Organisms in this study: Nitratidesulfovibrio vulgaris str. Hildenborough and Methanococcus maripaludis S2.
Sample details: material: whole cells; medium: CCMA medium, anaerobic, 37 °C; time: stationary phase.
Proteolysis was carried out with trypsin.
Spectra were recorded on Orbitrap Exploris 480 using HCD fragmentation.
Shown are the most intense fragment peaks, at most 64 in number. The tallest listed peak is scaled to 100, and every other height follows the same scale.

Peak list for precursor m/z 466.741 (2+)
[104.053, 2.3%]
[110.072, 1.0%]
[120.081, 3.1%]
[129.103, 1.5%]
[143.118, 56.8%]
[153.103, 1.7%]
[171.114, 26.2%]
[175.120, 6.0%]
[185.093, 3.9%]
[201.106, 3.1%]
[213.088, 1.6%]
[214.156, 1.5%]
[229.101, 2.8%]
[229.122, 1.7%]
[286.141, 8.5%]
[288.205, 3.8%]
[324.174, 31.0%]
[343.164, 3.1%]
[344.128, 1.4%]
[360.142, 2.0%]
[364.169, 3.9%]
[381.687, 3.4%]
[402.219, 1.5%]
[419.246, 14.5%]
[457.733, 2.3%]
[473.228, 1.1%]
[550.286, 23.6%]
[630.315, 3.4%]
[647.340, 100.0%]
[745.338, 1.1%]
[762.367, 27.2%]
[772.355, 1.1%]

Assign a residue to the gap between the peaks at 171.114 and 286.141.
gap=115.027; residue=aspartate (D); residue mass=115.027

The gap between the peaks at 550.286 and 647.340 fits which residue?
The gap is 97.054, which matches proline (P), residue mass 97.053.

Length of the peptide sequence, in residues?
8 amino acid residues.

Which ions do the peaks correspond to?
175.120: y1 +R, 288.205: y2 +L, 419.246: y3 +M, 550.286: y4 +M, 647.340: y5 +P, 324.174: y5^2+, 762.367: y6 +D, 381.687: y6^2+, 171.114: b2 +GL, 286.141: b3 +D, 402.219: y3-NH3, 630.315: y5-NH3, 745.338: y6-NH3, 153.103: b2-H2O, 143.118: a2, 457.733: p-H2O^2+, 185.093: int DP-CO, 201.106: int PM-CO, 213.088: int DP, 229.101: int PM, 344.128: int DPM, 360.142: int PMM, 473.228: int PMML, 104.053: imm. M

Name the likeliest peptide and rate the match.
#1 GLDPMMLR, very high

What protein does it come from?
Thymidylate kinase (tmk, Q72A57, Nitratidesulfovibrio vulgaris), residues 107 to 114.

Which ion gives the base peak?
m/z: 647.340 | Ion: y5 | Description: the last 5 residues (PMMLR), charge 1+

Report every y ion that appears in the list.
y1, y2, y3, y4, y5 and y6.